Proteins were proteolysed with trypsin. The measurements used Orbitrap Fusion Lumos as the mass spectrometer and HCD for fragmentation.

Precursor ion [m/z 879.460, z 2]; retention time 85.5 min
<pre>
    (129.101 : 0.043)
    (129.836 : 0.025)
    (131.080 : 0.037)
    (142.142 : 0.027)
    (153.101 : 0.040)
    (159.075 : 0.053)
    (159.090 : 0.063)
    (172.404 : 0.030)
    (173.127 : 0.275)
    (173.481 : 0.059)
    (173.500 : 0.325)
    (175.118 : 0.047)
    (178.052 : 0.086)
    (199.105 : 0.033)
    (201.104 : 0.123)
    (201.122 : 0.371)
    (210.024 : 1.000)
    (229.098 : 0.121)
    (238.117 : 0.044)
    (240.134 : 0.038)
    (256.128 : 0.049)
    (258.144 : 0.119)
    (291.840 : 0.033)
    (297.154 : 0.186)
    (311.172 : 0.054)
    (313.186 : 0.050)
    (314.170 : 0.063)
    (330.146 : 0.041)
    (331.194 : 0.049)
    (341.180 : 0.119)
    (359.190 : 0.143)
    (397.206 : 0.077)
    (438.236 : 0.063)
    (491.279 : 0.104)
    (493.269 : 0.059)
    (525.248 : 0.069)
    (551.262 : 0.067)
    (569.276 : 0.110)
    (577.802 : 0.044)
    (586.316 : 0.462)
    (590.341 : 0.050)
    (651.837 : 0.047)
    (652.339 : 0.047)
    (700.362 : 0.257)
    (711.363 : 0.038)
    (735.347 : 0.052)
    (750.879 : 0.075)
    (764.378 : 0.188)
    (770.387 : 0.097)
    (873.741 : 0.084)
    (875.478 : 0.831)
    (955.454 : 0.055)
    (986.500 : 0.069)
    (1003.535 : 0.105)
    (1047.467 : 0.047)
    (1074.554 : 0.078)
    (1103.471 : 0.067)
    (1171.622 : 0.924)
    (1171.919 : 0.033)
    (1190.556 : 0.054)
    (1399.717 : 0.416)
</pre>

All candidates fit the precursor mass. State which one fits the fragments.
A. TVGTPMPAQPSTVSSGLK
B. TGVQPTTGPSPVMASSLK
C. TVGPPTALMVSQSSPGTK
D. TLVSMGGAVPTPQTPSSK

Best fit: A
b and y ions with a match: 13 for A, 3 for B, 3 for C and 0 for D.

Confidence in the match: 0.99
Explained peaks: y1-H2O = 129.101; GT-CO internal = 131.080; GT internal = 159.075; a2 = 173.127; TP internal = 199.105; PM-CO internal = 201.104; b2 = 201.122; PM internal = 229.098; GTP-H2O internal = 238.117; b3-H2O = 240.134; GTP internal = 256.128; b3 = 258.144; PAQ internal = 297.154; TPM internal = 330.146; a4 = 331.194; b4-H2O = 341.180; b4 = 359.190; b5-H2O = 438.236; y5 = 491.279; y10-H2O++ = 493.269; PMPAQ internal = 525.248; b6-H2O = 569.276; y12-NH3++ = 577.802; y12++ = 586.316; y6 = 590.341; y13++ = 651.837; y13++ 13C = 652.339; y14++ = 700.362; y15++ = 750.879; y16-H2O++ = 770.387; y9 = 875.478; y10-NH3 = 986.500; y10 = 1003.535; y12 = 1171.622; y14 = 1399.717